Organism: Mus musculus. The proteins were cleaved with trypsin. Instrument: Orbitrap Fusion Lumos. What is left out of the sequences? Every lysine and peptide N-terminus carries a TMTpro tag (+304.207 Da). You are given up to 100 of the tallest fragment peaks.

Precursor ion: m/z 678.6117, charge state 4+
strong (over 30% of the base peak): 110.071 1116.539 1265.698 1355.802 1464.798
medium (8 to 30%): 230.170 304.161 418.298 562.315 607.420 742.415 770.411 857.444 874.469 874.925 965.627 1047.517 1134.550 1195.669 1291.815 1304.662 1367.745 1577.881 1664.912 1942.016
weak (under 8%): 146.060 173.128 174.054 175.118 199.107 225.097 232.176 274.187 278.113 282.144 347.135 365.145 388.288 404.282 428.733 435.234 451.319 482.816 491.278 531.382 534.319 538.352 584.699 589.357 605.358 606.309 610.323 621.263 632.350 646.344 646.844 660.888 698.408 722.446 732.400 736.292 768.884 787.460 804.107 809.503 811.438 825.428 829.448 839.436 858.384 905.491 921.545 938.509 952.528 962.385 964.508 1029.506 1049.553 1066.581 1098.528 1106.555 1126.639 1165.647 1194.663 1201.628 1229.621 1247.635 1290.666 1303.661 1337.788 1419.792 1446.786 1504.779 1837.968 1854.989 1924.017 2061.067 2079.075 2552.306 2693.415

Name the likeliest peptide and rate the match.
- GEAAHSW(kyn)SLPTTVSQEDKR 90%

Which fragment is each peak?
Imm-H 110.071 | y1 175.118 | internal PT 199.107 | internal HS 225.097 | internal SW(kyn) 278.113 | internal SW(kyn)S-H2O 347.135 | internal SW(kyn)S 365.145 | b2 491.278 | a3 534.319 | b3 562.315 | y2 607.420 | y3 722.446 | a5 742.415 | b5 770.411 | a6 829.448 | b6-H2O 839.436 | b6 857.444 | b7-H2O 1029.506 | b7 1047.517 | y6-NH3 1049.553 | y6 1066.581 | a8 1106.555 | b8-H2O 1116.539 | b8 1134.550 | y7 1165.647 | b9-H2O 1229.621 | b9 1247.635 | y9 1367.745 | y10-H2O 1446.786 | y10 1464.798 | y11 1577.881 | y12 1664.912 | y13-NH3 1837.968 | y13 1854.989 | y14-H2O 1924.017 | y14 1942.016 | y15-H2O 2061.067 | y15 2079.075